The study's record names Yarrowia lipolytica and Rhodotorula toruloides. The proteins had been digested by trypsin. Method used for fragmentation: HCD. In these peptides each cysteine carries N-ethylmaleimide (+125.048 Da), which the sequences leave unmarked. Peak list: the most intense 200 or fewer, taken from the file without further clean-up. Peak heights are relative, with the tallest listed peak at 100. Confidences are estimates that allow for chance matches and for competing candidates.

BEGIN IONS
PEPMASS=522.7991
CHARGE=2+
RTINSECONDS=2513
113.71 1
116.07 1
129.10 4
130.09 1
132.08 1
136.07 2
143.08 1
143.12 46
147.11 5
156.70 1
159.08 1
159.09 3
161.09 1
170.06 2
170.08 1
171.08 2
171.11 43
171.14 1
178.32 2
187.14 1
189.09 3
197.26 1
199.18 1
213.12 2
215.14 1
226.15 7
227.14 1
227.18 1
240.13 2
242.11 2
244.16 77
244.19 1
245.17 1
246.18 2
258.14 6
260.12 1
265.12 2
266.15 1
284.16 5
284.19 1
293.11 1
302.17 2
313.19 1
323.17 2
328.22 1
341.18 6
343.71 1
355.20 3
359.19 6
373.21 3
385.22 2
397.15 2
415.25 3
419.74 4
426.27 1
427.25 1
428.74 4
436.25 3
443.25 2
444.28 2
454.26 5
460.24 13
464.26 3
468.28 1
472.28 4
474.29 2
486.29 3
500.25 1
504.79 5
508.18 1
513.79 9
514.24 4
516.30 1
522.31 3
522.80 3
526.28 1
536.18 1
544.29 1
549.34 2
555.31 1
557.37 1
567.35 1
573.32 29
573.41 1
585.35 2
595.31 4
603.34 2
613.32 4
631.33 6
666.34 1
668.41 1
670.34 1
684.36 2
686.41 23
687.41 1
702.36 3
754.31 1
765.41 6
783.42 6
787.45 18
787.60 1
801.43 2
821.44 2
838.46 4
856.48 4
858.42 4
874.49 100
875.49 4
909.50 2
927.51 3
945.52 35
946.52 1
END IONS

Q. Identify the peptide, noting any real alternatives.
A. VASTLLTDPK
Posterior probability: 0.99

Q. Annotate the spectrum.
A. 129.10 [y1-H2O] | 130.09 [y1-NH3] | 143.12 [a2] | 147.11 [y1] | 159.08 [internal-AS] | 161.09 [internal-ST-CO] | 171.08 [internal-ST-H2O] | 171.11 [b2] | 187.14 [internal-TL-CO] | 189.09 [internal-ST] | 199.18 [internal-LL-CO] | 215.14 [internal-TL] | 226.15 [y2-H2O] | 227.14 [y2-NH3] | 227.18 [internal-LL] | 240.13 [b3-H2O] | 244.16 [y2] | 245.17 [y2 M+1] | 258.14 [b3] | 284.16 [internal-STL-H2O] | 302.17 [internal-STL] | 328.22 [internal-TLL] | 341.18 [b4-H2O] | 343.71 [y6 2+] | 359.19 [b4] | 373.21 [internal-ASTL] | 385.22 [y7-H2O 2+] | 415.25 [internal-STLL] | 428.74 [y8-H2O 2+] | 443.25 [internal-LLTD] | 444.28 [a5] | 454.26 [b5-H2O] | 460.24 [y4] | 464.26 [y9-H2O 2+] | 472.28 [b5] | 513.79 [precursor-H2O 2+] | 522.80 [precursor 2+] | 555.31 [y5-H2O] | 557.37 [a6] | 567.35 [b6-H2O] | 573.32 [y5] | 585.35 [b6] | 686.41 [b7] | 687.41 [b7 M+1] | 783.42 [b8-H2O] | 787.45 [y7] | 801.43 [b8] | 856.48 [y8-H2O] | 874.49 [y8] | 875.49 [y8 M+1] | 927.51 [y9-H2O] | 945.52 [y9] | 946.52 [y9 M+1]

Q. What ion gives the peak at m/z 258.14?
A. The m/z 258.14 peak is b3, meaning the first 3 residues (VAS), charge 1+.

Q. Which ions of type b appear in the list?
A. b2, b3, b4, b5, b6, b7 and b8.